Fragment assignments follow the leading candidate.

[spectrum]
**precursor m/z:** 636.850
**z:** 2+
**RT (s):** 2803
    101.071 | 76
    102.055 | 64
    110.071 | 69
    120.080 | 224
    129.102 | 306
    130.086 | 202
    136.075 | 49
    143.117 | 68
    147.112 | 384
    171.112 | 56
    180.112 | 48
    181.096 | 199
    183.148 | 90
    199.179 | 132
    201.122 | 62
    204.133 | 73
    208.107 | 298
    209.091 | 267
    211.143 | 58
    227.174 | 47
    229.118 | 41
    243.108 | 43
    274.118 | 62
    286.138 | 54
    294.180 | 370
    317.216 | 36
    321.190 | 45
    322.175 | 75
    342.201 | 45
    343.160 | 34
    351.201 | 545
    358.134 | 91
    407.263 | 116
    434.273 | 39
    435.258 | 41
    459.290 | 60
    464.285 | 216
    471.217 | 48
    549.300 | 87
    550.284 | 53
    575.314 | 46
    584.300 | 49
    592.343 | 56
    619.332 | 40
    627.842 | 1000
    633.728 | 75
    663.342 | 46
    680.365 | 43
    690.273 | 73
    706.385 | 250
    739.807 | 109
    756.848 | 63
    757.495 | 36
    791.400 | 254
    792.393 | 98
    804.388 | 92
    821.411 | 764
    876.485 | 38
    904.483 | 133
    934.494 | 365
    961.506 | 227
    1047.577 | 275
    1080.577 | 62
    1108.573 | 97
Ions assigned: 101.071 = a1, 120.080 = immonium F, 129.102 = y1-18, 130.086 = y1-17, 143.117 = int(IG-28), 147.112 = y1, 171.112 = int(IG), 183.148 = int(PL-28), 199.179 = int(LL-28), 201.122 = int(LD-28), 208.107 = b2-18, 209.091 = b2-17, 211.143 = int(PL), 227.174 = int(LL), 229.118 = int(LD), 243.108 = int(NQ), 294.180 = y2, 321.190 = b3-18, 322.175 = b3-17, 342.201 = int(LLD), 343.160 = int(LDN), 351.201 = y3, 358.134 = int(DNQ), 434.273 = b4-18, 435.258 = b4-17, 464.285 = y4, 471.217 = int(LDNQ), 549.300 = b5-18, 550.284 = b5-17, 575.314 = y5-17, 592.343 = y5, 627.842 = parent-18^2, 663.342 = b6-18, 706.385 = y6, 791.400 = b7-18, 804.388 = y7-17, 821.411 = y7, 904.483 = b8-18, 934.494 = y8, 961.506 = b9-18, 1047.577 = y9, 1108.573 = b10-18
Putative IDs:
* QPLLDNQIGFK, probability 99%
PTMs: none
Chemical formula: C58H93N15O17
Theoretical neutral mass: 1271.6874 Da
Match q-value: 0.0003
From protein: Proteasome subunit beta (LOC116289169, A0A6P8H9Q8)
Position in protein: 162-172
Observed mass: 1271.685 Da

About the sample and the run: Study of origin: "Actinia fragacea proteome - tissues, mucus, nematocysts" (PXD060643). The sample was taken from Actinia fragacea. Conditions of this sample: extract: SDT buffer protein extract, trypsin digest. Peptides were generated by digestion with trypsin. Mass spectrometer: Q Exactive HF. Fragmentation method: HCD.